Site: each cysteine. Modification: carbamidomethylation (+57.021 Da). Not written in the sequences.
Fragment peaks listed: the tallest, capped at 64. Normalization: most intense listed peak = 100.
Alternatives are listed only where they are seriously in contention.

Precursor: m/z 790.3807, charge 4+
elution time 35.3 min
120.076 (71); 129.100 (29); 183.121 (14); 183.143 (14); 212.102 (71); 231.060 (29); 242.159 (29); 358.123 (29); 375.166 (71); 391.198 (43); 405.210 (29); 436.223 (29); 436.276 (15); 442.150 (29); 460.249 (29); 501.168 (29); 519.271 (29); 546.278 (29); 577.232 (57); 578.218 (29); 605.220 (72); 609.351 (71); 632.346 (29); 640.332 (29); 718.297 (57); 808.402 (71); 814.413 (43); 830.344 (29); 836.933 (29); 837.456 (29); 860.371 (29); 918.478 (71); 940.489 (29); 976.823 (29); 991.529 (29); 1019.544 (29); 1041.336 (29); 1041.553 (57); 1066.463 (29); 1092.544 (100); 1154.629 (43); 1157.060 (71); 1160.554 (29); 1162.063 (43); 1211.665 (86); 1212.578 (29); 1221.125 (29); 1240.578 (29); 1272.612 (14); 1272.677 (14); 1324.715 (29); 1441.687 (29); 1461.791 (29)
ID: DDPNYIQEFSNYPNHIGLGLFDIHSPR
Confidence in the match: 0.99
Modified residues: none
Monoisotopic mass: 3157.4894 Da
Mass error: +1.4 ppm
Measured neutral mass: 3157.494 Da
Order taken from the database: P3-N4, F9-N11, P13-N14, G19-L20, F21-D22, I23-R27
What each peak is:
120.076 (71) (n/a); 129.100 (29) (n/a); 183.121 (14) (n/a); 183.143 (14) (n/a); 212.102 (71) (int PN); 231.060 (29) (b2); 242.159 (29) (n/a); 358.123 (29) (n/a); 375.166 (71) (int PNY); 391.198 (43) (int NYI); 405.210 (29) (int YIQ); 436.223 (29) (y7(2+)); 436.276 (15) (n/a); 442.150 (29) (b4); 460.249 (29) (n/a); 501.168 (29) (n/a); 519.271 (29) (n/a); 546.278 (29) (n/a); 577.232 (57) (n/a); 578.218 (29) (n/a); 605.220 (72) (b5); 609.351 (71) (y5); 632.346 (29) (int PNHIGL); 640.332 (29) (n/a); 718.297 (57) (b6); 808.402 (71) (n/a); 814.413 (43) (y21(3+)); 830.344 (29) (n/a); 836.933 (29) (y15(2+)); 837.456 (29) (n/a); 860.371 (29) (n/a); 918.478 (71) (y16(2+)); 940.489 (29) (n/a); 976.823 (29) (y25(3+)); 991.529 (29) (n/a); 1019.544 (29) (n/a); 1041.336 (29) (n/a); 1041.553 (57) (y9); 1066.463 (29) (n/a); 1092.544 (100) (y19(2+)); 1154.629 (43) (y10); 1157.060 (71) (y20(2+)); 1160.554 (29) (n/a); 1162.063 (43) (n/a); 1211.665 (86) (y11); 1212.578 (29) (y21-NH3(2+)); 1221.125 (29) (y21(2+)); 1240.578 (29) (n/a); 1272.612 (14) (n/a); 1272.677 (14) (n/a); 1324.715 (29) (y12); 1441.687 (29) (n/a); 1461.791 (29) (y13)

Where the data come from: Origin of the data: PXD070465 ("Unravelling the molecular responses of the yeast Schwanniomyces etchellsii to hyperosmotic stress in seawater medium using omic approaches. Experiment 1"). Enzyme: trypsin. The data come from TripleTOF 6600+.